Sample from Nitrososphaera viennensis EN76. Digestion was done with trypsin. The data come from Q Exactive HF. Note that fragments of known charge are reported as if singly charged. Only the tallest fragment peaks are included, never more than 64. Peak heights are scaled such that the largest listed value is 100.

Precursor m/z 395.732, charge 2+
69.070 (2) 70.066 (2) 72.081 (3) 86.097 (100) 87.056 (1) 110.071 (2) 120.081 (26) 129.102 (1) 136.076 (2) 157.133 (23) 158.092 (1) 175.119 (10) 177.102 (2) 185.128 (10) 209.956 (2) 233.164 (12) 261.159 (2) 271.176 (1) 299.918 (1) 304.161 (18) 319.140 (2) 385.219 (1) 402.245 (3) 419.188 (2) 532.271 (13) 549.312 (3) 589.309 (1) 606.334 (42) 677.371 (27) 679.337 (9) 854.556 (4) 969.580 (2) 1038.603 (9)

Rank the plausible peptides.
LAGFNLR [99%]

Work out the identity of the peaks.
175.119 (y1); 402.245 (y3); 549.312 (y4); 606.334 (y5); 677.371 (y6); 185.128 (b2); 158.092 (y1-NH3); 271.176 (y2-NH3); 385.219 (y3-NH3); 589.309 (y5-NH3); 157.133 (a2); 319.140 (int(GFN)); 86.097 (imm L/I); 87.056 (imm N); 120.081 (imm F)

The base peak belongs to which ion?
m/z 86.097 is labelled imm L/I, which refers to the immonium ion of leucine or isoleucine.

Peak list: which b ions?
b2.

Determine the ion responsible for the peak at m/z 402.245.
m/z 402.245 is identified as y3, representing the last 3 residues (NLR), charge 1+.

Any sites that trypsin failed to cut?
None were missed.